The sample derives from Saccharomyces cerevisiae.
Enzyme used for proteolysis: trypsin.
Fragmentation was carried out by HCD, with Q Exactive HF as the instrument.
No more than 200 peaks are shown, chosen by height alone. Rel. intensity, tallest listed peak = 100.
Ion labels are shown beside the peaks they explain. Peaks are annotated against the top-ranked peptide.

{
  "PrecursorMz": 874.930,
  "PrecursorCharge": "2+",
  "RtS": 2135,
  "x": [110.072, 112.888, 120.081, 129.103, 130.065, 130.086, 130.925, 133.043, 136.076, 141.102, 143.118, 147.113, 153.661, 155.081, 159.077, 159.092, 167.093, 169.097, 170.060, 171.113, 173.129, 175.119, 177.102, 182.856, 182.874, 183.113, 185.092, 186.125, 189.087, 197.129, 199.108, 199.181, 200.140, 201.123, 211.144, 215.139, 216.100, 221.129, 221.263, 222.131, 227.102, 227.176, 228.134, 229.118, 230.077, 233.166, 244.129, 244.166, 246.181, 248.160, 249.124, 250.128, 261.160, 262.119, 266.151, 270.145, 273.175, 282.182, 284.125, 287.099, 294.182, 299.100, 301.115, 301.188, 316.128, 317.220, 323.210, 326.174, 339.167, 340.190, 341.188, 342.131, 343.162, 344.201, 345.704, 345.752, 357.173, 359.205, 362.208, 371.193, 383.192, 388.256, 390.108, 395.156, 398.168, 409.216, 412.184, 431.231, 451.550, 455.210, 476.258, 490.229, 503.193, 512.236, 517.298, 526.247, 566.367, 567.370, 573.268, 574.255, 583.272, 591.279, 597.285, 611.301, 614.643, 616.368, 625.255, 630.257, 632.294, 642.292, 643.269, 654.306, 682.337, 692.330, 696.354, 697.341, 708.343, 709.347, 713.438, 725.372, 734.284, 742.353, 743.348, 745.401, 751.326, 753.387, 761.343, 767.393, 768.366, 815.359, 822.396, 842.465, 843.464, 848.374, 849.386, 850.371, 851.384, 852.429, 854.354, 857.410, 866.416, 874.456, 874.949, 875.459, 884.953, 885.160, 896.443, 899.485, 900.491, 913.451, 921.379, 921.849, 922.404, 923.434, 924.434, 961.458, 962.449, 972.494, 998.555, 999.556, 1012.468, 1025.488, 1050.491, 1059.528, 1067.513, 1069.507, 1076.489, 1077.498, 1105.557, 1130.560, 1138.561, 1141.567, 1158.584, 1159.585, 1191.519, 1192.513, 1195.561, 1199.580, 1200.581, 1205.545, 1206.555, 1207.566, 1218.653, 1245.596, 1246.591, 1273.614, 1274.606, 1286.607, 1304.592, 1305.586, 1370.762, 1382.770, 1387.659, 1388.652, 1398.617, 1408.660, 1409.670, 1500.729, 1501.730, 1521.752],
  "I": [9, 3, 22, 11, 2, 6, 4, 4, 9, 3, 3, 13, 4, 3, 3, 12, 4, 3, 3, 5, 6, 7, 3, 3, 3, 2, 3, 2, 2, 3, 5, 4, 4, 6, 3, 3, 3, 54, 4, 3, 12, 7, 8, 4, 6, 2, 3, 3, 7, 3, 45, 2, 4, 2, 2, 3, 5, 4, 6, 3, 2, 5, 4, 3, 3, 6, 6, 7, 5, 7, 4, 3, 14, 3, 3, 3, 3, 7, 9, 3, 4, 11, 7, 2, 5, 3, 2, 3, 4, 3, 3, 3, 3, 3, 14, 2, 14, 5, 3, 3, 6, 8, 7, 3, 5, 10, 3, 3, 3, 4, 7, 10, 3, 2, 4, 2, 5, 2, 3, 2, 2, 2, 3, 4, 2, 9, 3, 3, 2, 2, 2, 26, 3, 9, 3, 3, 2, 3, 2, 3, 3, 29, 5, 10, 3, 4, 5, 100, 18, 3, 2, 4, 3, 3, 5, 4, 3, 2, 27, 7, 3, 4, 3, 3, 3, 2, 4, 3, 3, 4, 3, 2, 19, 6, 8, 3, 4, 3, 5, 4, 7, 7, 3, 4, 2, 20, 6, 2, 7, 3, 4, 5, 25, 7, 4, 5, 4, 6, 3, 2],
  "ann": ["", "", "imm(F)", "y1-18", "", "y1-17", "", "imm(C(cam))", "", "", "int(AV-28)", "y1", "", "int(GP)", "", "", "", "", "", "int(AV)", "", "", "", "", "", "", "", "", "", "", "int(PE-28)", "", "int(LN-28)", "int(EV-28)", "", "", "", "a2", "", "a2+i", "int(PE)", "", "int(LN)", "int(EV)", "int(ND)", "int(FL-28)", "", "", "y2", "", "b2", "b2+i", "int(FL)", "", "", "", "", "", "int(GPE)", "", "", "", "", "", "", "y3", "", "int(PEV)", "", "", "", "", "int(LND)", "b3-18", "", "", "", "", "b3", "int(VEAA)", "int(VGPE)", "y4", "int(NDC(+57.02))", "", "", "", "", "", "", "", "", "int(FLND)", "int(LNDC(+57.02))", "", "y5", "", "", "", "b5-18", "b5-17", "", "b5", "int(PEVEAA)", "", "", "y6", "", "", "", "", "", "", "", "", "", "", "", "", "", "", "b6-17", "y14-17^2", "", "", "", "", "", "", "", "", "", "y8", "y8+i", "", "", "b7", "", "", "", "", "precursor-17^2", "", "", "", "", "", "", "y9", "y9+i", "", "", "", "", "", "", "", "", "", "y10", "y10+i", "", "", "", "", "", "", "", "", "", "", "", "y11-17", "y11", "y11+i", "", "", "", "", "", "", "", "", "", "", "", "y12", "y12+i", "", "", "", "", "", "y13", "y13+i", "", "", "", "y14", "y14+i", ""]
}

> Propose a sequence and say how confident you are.
TFLNDC(+57.02)VGPEVEAAVK (0.99)

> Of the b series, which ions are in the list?
b2, b3, b5 and b7.

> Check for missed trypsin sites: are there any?
No missed sites.

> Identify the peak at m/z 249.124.
m/z 249.124 corresponds to b2, i.e. the first 2 residues (TF), charge 1+.

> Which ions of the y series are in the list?
y1, y2, y3, y4, y5, y6, y8, y9, y10, y11, y12, y13 and y14.